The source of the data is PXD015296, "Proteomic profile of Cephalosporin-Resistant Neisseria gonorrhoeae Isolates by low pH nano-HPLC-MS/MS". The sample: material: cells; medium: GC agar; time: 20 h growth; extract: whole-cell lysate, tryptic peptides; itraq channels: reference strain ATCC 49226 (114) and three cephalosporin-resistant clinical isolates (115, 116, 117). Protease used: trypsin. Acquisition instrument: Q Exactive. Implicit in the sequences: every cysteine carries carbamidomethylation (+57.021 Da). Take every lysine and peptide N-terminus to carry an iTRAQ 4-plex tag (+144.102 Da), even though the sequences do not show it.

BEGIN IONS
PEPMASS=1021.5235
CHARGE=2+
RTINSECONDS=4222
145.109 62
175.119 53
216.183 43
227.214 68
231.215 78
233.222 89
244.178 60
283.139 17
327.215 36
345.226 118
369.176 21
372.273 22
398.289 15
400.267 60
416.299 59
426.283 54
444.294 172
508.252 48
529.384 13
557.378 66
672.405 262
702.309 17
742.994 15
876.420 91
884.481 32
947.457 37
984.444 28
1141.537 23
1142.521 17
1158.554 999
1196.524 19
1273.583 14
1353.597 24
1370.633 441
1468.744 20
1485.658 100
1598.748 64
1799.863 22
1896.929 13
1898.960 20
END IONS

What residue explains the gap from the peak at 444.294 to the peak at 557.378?
The observed gap, 113.084, agrees with the residue mass of leucine or isoleucine (L/I), 113.084.

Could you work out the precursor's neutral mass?
Result 2041.032 Da; calc: (m/z − 1.00728) × 2.

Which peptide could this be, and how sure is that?
VTVLDPDPNAPAAEFADR (0.99)

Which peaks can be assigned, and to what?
{"145.109": "cleaved tag", "175.119": "y1", "216.183": "a1", "244.178": "b1", "283.139": "int. PNA", "327.215": "b2-H2O", "345.226": "b2", "369.176": "int. PAAE", "416.299": "a3", "426.283": "b3-H2O", "444.294": "b3", "508.252": "y4", "529.384": "a4", "557.378": "b4", "672.405": "b5", "876.420": "y8", "884.481": "b7", "947.457": "y9", "1141.537": "y11-NH3", "1158.554": "y11", "1273.583": "y12", "1353.597": "y13-NH3", "1370.633": "y13", "1485.658": "y14", "1598.748": "y15"}

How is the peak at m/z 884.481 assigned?
m/z 884.481: b7, the first 7 residues (VTVLDPD), charge 1+.

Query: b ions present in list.
b1, b2, b3, b4, b5 and b7.

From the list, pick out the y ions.
y1, y4, y8, y9, y11, y12, y13, y14 and y15.

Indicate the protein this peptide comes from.
N5-carboxyaminoimidazole ribonucleotide synthase (purK, A0AAQ1E0X6), residues 35 to 52.